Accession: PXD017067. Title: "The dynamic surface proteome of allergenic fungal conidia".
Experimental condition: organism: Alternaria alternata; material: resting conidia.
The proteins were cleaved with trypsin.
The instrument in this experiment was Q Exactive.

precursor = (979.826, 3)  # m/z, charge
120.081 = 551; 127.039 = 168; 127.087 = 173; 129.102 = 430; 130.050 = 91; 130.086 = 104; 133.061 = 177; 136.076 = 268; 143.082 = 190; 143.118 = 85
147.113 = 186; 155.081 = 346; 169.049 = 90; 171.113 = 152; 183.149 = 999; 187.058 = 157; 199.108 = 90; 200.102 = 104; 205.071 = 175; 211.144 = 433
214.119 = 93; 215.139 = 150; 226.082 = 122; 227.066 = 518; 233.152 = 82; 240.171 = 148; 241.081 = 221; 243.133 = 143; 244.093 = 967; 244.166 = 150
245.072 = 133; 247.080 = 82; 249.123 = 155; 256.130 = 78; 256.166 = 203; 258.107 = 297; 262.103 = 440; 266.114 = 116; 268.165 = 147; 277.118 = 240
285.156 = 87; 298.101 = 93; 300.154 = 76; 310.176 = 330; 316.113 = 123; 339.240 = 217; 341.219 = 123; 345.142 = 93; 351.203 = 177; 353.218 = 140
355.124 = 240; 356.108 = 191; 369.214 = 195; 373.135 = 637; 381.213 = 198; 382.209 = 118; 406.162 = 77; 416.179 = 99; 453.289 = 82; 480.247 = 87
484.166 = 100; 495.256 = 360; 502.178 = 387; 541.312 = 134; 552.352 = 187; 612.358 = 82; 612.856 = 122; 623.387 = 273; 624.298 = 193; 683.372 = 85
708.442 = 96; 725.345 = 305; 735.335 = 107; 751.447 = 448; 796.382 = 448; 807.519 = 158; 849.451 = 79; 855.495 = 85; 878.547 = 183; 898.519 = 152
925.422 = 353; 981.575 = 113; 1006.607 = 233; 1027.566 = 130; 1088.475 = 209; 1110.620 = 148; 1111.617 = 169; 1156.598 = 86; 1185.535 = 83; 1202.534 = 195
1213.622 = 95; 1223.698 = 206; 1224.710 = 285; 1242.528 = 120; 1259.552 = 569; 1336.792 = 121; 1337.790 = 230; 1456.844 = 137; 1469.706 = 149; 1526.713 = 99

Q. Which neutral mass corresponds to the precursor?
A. It comes to 2936.456 Da, via (m/z − 1.00728) × 3.

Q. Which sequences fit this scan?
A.
1) AALPIKNVAQFEEGPIGNYEATENAYK (confidence 99%)

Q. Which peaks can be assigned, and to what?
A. y11 at 1259.552 | immonium F at 120.081 | y7 at 796.382 | y1-H2O at 129.102 | y4 at 495.256 | y8 at 925.422 | y2 at 310.176 | y6 at 725.345 | internal PIKNVA at 623.387 | immonium Y at 136.076 | b10 at 1006.607 | internal PIK at 339.240 | y9 at 1088.475 | b3 at 256.166 | y3 at 381.213 | y10 at 1202.534 | y5 at 624.298 | b2 at 143.082 | internal PIKNV at 552.352 | y1 at 147.113 | b9 at 878.547 | b8 at 807.519 | y13 at 1469.706 | internal GPI at 268.165 | b4 at 353.218 | internal EEG at 316.113 | y11-NH3 at 1242.528 | internal PIGN at 382.209 | y1-NH3 at 130.086 | y14 at 1526.713 | internal ATEN at 416.179 | b7 at 708.442 | internal EEG-H2O at 298.101 | internal TEN at 345.142 | internal NVA at 285.156 | internal FEE at 406.162

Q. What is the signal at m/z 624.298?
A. The ion observed at m/z 624.298 is y5. It represents the last 5 residues (ENAYK), charge 1+.

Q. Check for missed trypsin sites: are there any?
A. Missed sites: 1, after K6.

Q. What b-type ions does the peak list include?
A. b2, b3, b4, b7, b8, b9 and b10.